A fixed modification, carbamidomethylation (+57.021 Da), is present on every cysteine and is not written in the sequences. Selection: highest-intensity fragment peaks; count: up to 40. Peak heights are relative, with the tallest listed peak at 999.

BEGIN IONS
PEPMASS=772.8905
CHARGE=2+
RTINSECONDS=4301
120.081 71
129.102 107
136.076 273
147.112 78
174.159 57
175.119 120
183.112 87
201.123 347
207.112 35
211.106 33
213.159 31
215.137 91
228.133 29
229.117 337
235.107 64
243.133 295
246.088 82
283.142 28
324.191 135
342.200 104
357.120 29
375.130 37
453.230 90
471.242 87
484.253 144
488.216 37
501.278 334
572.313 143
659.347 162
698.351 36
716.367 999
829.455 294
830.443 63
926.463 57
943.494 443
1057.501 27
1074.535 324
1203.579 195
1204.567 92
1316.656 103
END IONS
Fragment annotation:
  175.12 y1
  201.12 a2
  211.11 b2-H2O
  213.16 internal VL
  215.14 internal LE-CO
  228.13 internal NI
  229.12 b2
  243.13 internal LE
  246.09 internal MN
  324.19 b3-H2O
  342.20 b3
  357.12 internal EMN-H2O
  375.13 internal EMN
  453.23 b4-H2O
  471.24 b4
  484.25 y4-NH3
  488.22 internal LEMN
  501.28 y4
  572.31 y5
  659.35 y6
  698.35 y7-H2O
  716.37 y7
  829.46 y8
  926.46 y9-NH3
  943.49 y9
  1057.50 y10-NH3
  1074.54 y10
  1203.58 y11
  1204.57 y11 M+1
  1316.66 y12
Putative IDs:
1. EVLEMNIGSAPQTR 99%
Explained intensity: 86%
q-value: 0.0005
Precursor neutral mass: 1543.766 Da

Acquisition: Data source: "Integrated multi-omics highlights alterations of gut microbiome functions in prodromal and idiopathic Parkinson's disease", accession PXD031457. The sample: organism: human gut metagenome; material: feces. Digestion of the proteins employed trypsin. Mass spectrometer: Q Exactive HF.